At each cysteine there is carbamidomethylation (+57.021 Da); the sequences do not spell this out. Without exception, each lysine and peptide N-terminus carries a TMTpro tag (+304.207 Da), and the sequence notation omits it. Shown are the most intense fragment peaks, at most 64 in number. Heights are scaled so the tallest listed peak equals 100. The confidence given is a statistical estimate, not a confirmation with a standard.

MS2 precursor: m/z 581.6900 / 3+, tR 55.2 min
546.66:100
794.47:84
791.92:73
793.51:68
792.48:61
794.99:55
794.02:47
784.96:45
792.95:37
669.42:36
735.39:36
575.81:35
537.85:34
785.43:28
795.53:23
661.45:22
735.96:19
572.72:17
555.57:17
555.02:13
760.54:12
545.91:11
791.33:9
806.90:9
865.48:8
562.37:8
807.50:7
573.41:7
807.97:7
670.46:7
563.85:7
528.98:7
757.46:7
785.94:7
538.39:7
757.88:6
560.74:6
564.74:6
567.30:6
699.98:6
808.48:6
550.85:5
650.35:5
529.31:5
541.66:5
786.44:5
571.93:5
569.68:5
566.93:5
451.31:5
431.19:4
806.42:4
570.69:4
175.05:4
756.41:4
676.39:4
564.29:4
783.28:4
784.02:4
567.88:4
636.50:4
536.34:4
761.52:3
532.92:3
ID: SVAVVTGRPAGVAVR, 0.99
Calculated monoisotopic mass: 1742.0487 Da; Mass error: -0.3 ppm; Intensity explained: 22%; Observed mass: 1742.048 Da
Peaks accounted for:
y1: 175.05
b8 2+: 537.85
b3: 562.37
p-H2O 3+: 575.81
b4: 661.45
y7: 669.42
y7 13C: 670.46
b12 2+: 699.98
b13 2+: 735.39
b5: 760.54
b5 13C: 761.52
b14 2+: 784.96

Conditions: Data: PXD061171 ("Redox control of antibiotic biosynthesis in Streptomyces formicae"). Taxon: Streptomyces formicae. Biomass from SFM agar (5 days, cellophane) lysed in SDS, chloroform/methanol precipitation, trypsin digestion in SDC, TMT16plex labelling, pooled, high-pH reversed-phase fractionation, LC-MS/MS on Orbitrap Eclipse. The sample: material: whole-cell biomass; medium: SFM agar; time: 5 days growth. The enzyme used for digestion was trypsin. Acquisition details: instrument Orbitrap Eclipse, fragmentation CID. Fragment tolerance: 0.5 m/z.